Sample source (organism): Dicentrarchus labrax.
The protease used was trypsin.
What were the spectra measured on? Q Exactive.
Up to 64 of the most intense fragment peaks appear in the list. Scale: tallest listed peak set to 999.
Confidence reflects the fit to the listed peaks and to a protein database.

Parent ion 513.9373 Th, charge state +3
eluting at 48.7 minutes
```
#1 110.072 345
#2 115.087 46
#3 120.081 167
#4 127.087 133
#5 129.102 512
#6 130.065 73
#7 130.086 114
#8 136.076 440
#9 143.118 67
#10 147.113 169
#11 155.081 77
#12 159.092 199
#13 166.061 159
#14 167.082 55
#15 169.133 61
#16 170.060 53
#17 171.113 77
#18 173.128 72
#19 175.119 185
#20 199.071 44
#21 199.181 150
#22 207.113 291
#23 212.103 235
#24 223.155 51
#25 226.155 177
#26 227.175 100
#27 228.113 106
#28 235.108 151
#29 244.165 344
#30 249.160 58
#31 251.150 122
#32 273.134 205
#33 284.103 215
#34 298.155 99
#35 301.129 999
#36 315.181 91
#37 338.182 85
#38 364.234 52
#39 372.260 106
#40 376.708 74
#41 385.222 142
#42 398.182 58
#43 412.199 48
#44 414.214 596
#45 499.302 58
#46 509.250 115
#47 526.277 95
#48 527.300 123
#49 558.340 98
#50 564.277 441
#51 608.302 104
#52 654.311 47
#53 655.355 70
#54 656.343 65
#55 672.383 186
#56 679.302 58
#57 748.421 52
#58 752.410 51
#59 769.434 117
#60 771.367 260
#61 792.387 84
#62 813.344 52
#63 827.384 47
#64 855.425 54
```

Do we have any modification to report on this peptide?
No.

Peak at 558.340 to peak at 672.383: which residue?
With a residue mass of 114.043, asparagine (N) matches the gap of 114.043.

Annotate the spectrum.
110.072	imm(H)
129.102	y1-H2O
130.086	y1-NH3
136.076	imm(Y)
147.113	y1
159.092	imm(W)
199.181	LI-CO internal
212.103	PN internal
223.155	HL-CO internal
226.155	y2-H2O
227.175	LI internal
244.165	y2
251.150	HL internal
273.134	a2
301.129	b2
315.181	WK internal
364.234	HLI internal
372.260	y3
376.708	y6-NH3^2
385.222	y6^2
398.182	PNW internal
414.214	b3
499.302	a4
526.277	PNWK internal
527.300	b4
558.340	y4
655.355	y5-NH3
656.343	b5
672.383	y5
752.410	y6-NH3
769.434	y6
771.367	b6

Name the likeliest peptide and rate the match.
YHLIEDPNWKPK - very high, 99%